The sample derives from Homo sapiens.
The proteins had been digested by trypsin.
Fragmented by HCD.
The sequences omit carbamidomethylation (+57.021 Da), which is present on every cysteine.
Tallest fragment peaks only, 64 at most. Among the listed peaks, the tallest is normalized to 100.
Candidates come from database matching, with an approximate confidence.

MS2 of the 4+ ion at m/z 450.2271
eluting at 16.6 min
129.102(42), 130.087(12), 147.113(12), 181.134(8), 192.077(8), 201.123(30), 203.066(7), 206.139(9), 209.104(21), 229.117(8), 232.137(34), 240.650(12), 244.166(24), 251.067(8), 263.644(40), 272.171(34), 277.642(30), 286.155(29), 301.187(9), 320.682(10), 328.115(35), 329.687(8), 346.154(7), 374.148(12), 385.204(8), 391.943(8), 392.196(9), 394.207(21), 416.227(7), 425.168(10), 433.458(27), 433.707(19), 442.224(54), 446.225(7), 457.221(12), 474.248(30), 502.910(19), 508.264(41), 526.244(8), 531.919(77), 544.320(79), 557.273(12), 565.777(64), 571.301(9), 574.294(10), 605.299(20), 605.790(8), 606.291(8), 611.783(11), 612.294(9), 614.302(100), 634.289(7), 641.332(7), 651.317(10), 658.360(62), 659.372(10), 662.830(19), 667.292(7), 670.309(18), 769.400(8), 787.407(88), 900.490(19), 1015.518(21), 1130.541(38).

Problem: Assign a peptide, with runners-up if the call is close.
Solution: KKGCPPDDIENPRGSK
Match probability: 99%

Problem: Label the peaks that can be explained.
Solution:
129.102 b2++
130.087 y1-NH3
147.113 y1
229.117 b4-NH3++
277.642 b5-NH3++
286.155 b5++
320.682 y6-H2O++
328.115 internal PDD
329.687 y6++
346.154 internal KGC
385.204 y7-H2O++
392.196 b7++
394.207 y7++
425.168 internal PPDD
442.224 y12+++
457.221 b4-NH3
474.248 b4
508.264 y9++
544.320 y5
557.273 y15+++
565.777 y10++
571.301 b5
605.299 y11-H2O++
605.790 y11-NH3++
606.291 y11-NH3++ isotope
614.302 y11++
641.332 y6-NH3
658.360 y6
662.830 y12++
667.292 internal PPDDIE
769.400 y7-H2O
787.407 y7
900.490 y8
1015.518 y9
1130.541 y10

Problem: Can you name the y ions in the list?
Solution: y1, y5, y6, y7, y8, y9, y10, y11, y12 and y15.

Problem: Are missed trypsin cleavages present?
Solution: 3 altogether: after K1, K2 and R13.

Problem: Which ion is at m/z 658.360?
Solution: At m/z 658.360: y6, corresponding to the last 6 residues (NPRGSK), charge 1+.

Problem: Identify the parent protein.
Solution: Integrin beta-1 (ITGB1, P05556), residues 72 to 87.